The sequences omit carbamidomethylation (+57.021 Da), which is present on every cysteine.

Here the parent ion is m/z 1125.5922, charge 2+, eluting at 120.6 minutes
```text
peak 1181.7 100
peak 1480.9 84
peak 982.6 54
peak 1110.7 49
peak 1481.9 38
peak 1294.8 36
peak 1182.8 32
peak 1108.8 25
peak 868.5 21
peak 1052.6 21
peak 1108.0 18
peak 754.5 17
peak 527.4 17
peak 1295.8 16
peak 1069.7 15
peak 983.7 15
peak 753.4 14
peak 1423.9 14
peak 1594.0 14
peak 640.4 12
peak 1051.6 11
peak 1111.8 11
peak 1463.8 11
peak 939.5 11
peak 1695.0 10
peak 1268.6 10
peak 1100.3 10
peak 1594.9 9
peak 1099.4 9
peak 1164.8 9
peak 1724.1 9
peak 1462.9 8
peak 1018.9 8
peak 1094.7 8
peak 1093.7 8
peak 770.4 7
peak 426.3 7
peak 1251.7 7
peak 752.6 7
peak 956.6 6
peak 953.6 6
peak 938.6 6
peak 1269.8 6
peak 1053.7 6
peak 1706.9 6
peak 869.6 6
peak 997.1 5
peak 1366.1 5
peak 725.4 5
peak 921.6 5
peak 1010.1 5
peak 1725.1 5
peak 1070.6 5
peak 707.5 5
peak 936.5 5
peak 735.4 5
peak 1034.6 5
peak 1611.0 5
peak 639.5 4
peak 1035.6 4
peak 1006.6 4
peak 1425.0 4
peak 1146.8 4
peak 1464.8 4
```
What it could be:
- VDLNNTIGEIAQNNNLTQLR[Label:13C(6)15N(4)], 99%
Modified residues: a heavy SILAC label on R20
Molecular formula: C87[13C]6H158N26[15N]4O34
Matched intensity: 83%
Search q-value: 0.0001
Protein match: 2,3-bisphosphoglycerate-independent phosphoglycerate mutase (gpmI, P64269)
Position in protein: 305-324
Organism: Staphylococcus aureus
Labelled peaks:
426.3	y3+ +QLR[Label:13C(6)15N(4)]
527.4	y4+ +T
754.5	y6+ +NL
868.5	y7+ +N
982.6	y8+ +N
1110.7	y9+ +Q
1181.7	y10+ +A
1294.8	y11+ +I
1423.9	y12+ +E
1480.9	y13+ +G
1594.0	y14+ +I
1695.0	y15+ +T
1018.9	y18++ +LNN
770.4	b7+
956.6	b9+ +GE
1069.7	b10+ +I
1268.6	b12+ +AQ
1611.0	b15+ +NNN
1093.7	y9-NH3+
1164.8	y10-NH3+
1462.9	y13-H2O+
1463.8	y13-NH3+
639.5	b6-H2O+
752.6	b7-H2O+
753.4	b7-NH3+
938.6	b9-H2O+
939.5	b9-NH3+
1051.6	b10-H2O+
1052.6	b10-NH3+
1251.7	b12-NH3+
1706.9	b16-NH3+
640.4	b6-NH3+ or y5+
869.6	y7+ isotope
983.7	y8+ isotope
1053.7	b10-NH3+ isotope
1070.6	b10+ isotope
1111.8	y9+ isotope
1182.8	y10+ isotope
1295.8	y11+ isotope
1425.0	y12+ isotope
1464.8	y13-NH3+ isotope
1481.9	y13+ isotope
1594.9	y14+ isotope

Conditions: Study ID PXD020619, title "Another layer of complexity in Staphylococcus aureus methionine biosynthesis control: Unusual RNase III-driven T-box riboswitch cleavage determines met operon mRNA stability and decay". Species sampled: Staphylococcus aureus subsp. aureus str. Newman. Cleavage enzyme: trypsin. The fragmentation method was CID. The fragment scans are low resolution (about ±0.5 m/z).